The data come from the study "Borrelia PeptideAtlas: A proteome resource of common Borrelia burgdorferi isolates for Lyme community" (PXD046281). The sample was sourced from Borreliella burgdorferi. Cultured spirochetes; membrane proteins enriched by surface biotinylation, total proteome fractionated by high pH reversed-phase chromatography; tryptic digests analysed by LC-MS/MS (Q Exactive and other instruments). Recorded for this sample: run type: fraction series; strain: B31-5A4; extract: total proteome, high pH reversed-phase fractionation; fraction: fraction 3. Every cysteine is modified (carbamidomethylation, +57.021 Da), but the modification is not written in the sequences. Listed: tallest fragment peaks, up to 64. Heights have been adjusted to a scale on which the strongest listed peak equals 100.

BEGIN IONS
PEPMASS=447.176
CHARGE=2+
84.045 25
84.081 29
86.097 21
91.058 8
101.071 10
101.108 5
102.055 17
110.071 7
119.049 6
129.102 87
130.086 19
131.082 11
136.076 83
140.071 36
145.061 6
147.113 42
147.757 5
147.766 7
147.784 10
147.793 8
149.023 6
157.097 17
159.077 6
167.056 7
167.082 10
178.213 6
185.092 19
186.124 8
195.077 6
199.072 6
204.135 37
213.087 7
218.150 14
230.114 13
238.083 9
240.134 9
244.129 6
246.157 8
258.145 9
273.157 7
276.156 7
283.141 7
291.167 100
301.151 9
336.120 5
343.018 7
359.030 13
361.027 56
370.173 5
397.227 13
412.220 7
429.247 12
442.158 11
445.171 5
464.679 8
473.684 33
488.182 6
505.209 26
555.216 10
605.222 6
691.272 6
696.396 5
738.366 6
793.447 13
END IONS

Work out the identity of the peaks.
147.113 = y1 +K | 204.135 = y2 +G | 186.124 = b2 +KG | 129.102 = y1-H2O | 130.086 = y1-NH3 | 273.157 = y3-H3PO4 | 505.209 = b5-H2O | 101.108 = a1 | 84.081 = Imm-K-NH3 | 86.097 = Imm-L/I

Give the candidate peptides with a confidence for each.
KGLGS(+79.97)S(+79.97)GK (confidence 99%)